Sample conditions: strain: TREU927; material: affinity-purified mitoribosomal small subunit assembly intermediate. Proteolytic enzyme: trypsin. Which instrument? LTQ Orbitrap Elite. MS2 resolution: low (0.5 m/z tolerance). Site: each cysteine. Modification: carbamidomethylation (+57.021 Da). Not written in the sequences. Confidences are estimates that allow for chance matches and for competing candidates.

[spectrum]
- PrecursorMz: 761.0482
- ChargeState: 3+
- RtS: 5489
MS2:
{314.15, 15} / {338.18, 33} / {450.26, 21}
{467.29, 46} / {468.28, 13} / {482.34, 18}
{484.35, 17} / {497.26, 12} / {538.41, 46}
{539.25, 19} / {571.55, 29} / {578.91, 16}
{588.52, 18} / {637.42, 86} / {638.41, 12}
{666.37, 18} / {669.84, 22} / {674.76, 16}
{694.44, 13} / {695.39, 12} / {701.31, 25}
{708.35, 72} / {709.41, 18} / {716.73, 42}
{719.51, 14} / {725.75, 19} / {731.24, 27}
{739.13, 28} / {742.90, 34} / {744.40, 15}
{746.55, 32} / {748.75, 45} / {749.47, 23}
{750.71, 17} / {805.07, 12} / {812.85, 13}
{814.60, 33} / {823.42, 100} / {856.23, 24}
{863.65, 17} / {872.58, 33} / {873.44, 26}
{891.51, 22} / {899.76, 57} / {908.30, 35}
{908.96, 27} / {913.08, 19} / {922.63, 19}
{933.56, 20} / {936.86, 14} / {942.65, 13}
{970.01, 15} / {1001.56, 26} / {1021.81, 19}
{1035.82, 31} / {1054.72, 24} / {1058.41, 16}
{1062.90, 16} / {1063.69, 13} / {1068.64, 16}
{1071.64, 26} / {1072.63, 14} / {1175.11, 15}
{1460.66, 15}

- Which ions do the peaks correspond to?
  y_2 (338.18), y_3 (467.29), y_4 (538.41), y_5 (637.42), y_6 (708.35), y_14 2+ (856.23), y_15 2+ (899.76), b_5 (484.35), b_6 (571.55), b_10 (1071.64), b_12 2+ (666.37), b_13 (1460.66), b_13 2+ (731.24), b_16 2+ (872.58), b_17 2+ (908.30), y_3-NH3 (450.26), y_8-NH3 (933.56), b_16-H2O 2+ (863.65), a_3 (314.15), y_3 isotope (468.28), y_4 isotope (539.25), y_5 isotope (638.41), y_6 isotope (709.41), b_10 isotope (1072.63)

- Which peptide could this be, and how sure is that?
  VLEAASPGCWLFELAVAEYR, probability 99%

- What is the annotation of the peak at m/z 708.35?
  m/z 708.35 represents y_6, namely the last 6 residues (AVAEYR), charge 1+.

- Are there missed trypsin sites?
  It has none.

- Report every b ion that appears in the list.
  b5, b6, b10, b12, b13, b16 and b17.

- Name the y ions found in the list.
  y2, y3, y4, y5, y6, y14 and y15.